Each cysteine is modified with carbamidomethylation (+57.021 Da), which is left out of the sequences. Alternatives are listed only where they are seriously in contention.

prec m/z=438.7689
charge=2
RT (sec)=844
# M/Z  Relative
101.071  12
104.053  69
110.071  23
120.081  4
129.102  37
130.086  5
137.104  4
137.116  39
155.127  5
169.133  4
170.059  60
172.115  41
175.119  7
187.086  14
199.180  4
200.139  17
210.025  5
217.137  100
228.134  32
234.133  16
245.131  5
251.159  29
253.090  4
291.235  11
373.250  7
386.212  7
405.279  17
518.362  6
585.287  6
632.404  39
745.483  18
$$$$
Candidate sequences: {"MLNINK[+8.0142]K[+8.0142]": "firm, 99%"}
Chemical formula: C25[13C]12H69N7[15N]4O10S | Calculated monoisotopic mass: 875.5234 Da | Precursor error: -0.1 ppm | Share of listed intensity explained: 61% | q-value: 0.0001 | Protein match: Nucleolar transcription factor 1 (UBTF, P17480) | Location: 379-385 | Protein's organism: Homo sapiens | Measured neutral mass: 875.523 Da | Order not fixed by the main ion series: none
Ion assignments:
104.053,imm(M)
137.116,y(1)-H2O
155.127,y(1)
200.139,internal LN-CO
217.137,a(2)
228.134,internal LN
245.131,b(2)
251.159,internal NK[+8.0142]
291.235,y(2)
373.250,y(6)++
405.279,y(3)
518.362,y(4)
632.404,y(5)
745.483,y(6)

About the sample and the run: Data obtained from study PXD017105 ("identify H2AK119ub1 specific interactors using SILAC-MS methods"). The biological source of the sample is Homo sapiens. Experimental condition: strain: HEK293T; material: nuclear extract pull-down; extract: mononucleosome pull-down, in-gel digest; bait: H2AK119ub1 mononucleosome and unmodified H2A mononucleosome mixed. The protease here was trypsin. Data were collected with HCD fragmentation on Q Exactive.